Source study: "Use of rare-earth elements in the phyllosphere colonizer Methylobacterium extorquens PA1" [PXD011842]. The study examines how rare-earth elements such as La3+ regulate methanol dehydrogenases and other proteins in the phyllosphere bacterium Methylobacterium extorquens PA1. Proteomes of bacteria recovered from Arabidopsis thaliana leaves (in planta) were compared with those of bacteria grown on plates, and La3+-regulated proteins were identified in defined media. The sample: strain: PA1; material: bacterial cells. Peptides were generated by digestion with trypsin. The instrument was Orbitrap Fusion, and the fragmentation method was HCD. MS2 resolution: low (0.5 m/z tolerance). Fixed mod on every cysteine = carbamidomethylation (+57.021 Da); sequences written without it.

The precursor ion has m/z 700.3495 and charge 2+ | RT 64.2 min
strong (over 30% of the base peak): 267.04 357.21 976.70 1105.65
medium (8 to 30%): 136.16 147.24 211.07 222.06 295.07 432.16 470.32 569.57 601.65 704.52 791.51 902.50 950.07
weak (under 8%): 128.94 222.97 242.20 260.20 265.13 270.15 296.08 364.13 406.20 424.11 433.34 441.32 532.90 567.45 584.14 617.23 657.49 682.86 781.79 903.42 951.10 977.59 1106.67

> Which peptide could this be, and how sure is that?
1. MYEGQSSFLPLK (very strong)

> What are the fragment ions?
136.16 immonium Y
147.24 y1
242.20 y2-H2O
260.20 y2
267.04 a2
295.07 b2
357.21 y3
406.20 b3-H2O
424.11 b3
470.32 y4
704.52 y6
791.51 y7
902.50 y8-NH3 or a8
976.70 y9
977.59 y9 iso1
1105.65 y10
1106.67 y10 iso1

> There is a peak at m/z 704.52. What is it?
The ion y6 accounts for m/z 704.52: the last 6 residues (SFLPLK), charge 1+.

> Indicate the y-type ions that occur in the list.
y1, y2, y3, y4, y6, y7, y9 and y10.

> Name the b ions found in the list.
b2 and b3.

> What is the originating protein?
Protein translocase subunit SecY (secY, A0A1S1P9L0), residues 257 to 268.